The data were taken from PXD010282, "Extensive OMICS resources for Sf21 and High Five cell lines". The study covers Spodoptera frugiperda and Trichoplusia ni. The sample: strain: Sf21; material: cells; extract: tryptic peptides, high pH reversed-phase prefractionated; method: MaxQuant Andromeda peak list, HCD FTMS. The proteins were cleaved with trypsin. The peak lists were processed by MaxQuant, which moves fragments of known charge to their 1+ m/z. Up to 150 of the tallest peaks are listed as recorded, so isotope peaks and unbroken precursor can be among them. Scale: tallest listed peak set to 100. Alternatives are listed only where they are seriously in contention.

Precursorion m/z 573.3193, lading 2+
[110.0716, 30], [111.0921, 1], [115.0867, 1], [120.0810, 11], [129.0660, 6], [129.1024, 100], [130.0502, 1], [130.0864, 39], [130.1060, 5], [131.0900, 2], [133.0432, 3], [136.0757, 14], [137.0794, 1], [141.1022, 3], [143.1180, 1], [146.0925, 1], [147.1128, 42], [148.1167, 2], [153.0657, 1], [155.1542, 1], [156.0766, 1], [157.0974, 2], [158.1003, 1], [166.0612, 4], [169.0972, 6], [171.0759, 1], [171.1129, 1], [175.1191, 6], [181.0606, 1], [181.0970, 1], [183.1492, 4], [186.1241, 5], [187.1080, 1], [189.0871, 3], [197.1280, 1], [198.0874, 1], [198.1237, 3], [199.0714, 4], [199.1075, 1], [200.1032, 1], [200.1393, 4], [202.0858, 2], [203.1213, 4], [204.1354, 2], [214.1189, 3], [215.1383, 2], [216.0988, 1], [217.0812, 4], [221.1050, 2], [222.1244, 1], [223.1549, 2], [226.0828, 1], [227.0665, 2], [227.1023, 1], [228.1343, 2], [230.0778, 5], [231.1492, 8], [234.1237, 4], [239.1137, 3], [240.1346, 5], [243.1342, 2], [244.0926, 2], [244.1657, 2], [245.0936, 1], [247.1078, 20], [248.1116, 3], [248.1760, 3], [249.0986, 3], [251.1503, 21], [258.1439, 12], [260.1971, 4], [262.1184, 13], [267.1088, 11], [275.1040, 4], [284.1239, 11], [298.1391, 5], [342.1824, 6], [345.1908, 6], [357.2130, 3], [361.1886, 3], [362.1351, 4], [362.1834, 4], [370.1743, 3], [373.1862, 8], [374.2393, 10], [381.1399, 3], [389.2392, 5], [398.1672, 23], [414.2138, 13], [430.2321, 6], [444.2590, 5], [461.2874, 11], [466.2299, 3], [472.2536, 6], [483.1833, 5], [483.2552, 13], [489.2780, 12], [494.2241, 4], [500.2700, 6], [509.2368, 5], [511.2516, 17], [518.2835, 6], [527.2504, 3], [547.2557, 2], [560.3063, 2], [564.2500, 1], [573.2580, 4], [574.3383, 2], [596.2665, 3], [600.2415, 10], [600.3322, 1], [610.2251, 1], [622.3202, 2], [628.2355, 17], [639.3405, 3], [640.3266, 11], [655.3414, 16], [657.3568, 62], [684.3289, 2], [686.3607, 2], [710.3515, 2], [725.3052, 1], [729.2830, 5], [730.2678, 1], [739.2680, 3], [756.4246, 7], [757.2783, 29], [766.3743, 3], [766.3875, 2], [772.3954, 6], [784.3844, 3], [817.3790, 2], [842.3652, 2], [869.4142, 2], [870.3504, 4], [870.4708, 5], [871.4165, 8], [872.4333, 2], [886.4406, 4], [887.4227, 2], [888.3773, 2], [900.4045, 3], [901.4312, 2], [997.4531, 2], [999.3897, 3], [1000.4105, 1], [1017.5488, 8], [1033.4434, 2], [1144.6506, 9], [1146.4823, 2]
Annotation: 147.11 is y1, 260.20 is y2, 374.24 is y3, 560.31 is y5, 657.36 is y6, 756.42 is y7, 870.47 is y8, 1017.55 is y9, 489.28 is b4, 772.40 is b7, 886.44 is b8, 500.27 is b9^2, 129.10 is y1-H2O, 130.09 is y1-NH3, 357.21 is y3-NH3, 639.34 is y6-H2O, 640.33 is y6-NH3, 373.19 is b3-NH3, 472.25 is b4-NH3, 869.41 is b8-NH3, 248.18 is a2, 461.29 is a4, 284.12 is int(PAD), 361.19 is int(FNV), 398.17 is int(PADN), 511.25 is int(PADNI), 120.08 is imm(F), 130.11 is y1-H2O M+1, 131.09 is y1-NH3 M+1, 148.12 is y1 M+1
First choice: KFNVPADNIK [confident]
Precursor mass error: -0.0 ppm
Intensity explained: 45%
Cleavages seen: 8 of 9
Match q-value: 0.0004